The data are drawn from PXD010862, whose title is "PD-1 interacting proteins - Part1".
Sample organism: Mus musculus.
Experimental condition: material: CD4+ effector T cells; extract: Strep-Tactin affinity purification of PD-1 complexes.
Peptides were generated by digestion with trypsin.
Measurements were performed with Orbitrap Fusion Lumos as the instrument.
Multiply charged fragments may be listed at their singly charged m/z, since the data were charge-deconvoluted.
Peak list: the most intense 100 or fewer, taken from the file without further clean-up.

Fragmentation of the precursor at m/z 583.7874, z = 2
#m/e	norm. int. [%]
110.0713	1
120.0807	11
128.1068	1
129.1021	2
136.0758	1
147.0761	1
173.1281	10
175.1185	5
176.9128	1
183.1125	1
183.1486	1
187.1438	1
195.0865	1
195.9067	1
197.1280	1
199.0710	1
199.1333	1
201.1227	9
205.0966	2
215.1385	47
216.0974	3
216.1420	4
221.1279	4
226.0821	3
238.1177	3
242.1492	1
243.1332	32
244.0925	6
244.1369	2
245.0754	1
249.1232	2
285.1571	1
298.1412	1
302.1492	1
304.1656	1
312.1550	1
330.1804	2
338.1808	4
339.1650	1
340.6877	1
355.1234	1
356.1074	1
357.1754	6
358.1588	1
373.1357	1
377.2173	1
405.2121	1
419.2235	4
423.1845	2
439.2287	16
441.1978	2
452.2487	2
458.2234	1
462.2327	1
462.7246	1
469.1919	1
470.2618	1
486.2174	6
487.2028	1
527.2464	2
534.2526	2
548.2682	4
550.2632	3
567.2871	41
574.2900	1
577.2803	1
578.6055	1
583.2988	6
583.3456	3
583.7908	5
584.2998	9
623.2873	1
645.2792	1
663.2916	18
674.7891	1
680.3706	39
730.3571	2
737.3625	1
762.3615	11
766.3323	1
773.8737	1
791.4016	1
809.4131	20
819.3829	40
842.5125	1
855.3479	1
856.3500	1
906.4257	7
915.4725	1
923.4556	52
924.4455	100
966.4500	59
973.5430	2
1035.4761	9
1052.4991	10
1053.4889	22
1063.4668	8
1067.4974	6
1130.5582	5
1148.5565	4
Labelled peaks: 175.1185 y1+ +R, 304.1656 y2+ +E, 405.2121 y3+ +T, 924.4455 y7+, 462.7246 y7++, 1053.4889 y8+ +E, 527.2464 y8++, 243.1332 b2+ +IE, 357.1754 b3+ +N, 470.2618 b4+ +I, 762.3615 b6+ +EY, 550.2632 y4-H2O+, 906.4257 y7-H2O+, 1035.4761 y8-H2O+, 339.1650 b3-H2O+, 452.2487 b4-H2O+, 215.1385 a2+, 583.7908 prec++, 486.2174 ENIE internal, 136.0758 Imm-Y, 216.1420 a2+ 13C, 244.1369 b2+ 13C
Candidates, best first: {"IENIEYTER": "almost certain"}
Molecular formula: C50H79N13O19 | Theoretical neutral mass: 1165.5615 Da | Intensity explained: 37% | Backbone bonds with an ion: 7 of 8 | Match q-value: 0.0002 | Observed mass: 1165.560 Da